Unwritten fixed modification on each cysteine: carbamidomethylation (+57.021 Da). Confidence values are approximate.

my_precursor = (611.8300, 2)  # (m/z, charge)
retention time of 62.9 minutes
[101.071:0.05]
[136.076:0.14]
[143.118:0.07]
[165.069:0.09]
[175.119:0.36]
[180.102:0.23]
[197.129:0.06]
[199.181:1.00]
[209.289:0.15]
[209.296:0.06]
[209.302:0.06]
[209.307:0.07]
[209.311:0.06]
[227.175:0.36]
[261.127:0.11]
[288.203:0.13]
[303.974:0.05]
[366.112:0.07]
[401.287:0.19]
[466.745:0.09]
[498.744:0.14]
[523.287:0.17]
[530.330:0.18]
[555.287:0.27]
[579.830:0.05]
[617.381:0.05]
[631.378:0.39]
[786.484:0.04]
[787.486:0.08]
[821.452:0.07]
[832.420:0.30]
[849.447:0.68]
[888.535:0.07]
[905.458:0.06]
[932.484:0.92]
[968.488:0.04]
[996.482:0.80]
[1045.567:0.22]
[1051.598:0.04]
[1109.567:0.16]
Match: ILM[Oxidation]W[Dioxidation]TELIR - probable, 90%
Precursor error: +2.2 ppm
Intensity explained: 81%
Bonds covered: 8 of 8
Protein: NADH dehydrogenase [ubiquinone] iron-sulfur protein 8, mitochondrial (Ndufs8, Q8K3J1)
Protein positions: 60-68
Taxon: Mus musculus
Observed mass: 1221.645 Da
Annotation: 175.119: y1, 288.203: y2, 401.287: y3, 530.330: y4, 631.378: y5, 849.447: y6, 996.482: y7, 498.744: y7^2, 1109.567: y8, 555.287: y8^2, 227.175: b2, 832.420: y6-NH3, 932.484: y7-CH4SO, 466.745: y7-CH4SO^2, 1045.567: y8-CH4SO, 523.287: y8-CH4SO^2, 199.181: a2, 579.830: parent-CH4SO^2, 261.127: int. LM[Oxidation], 366.112: int. M[Oxidation]W[Dioxidation]

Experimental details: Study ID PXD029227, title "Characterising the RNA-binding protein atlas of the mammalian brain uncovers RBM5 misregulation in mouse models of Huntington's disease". The sample was sourced from Mus musculus. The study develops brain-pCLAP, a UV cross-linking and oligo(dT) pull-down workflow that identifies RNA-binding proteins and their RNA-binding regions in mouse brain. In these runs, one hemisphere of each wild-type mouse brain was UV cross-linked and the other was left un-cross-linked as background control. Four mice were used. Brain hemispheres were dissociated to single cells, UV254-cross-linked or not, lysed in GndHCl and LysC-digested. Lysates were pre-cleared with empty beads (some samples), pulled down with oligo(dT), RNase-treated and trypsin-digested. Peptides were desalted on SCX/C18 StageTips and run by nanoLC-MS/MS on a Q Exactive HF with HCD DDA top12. Recorded for this sample: material: brain hemisphere dissociated cells; genotype: wild type (R6/2 littermate); treatment: not cross-linked; extract: oligo(dT) pull-down of RNA-bound peptides; method: Q Exactive HF, C18 nanoLC, DDA. The digestion used trypsin. Fragment ions were generated by HCD.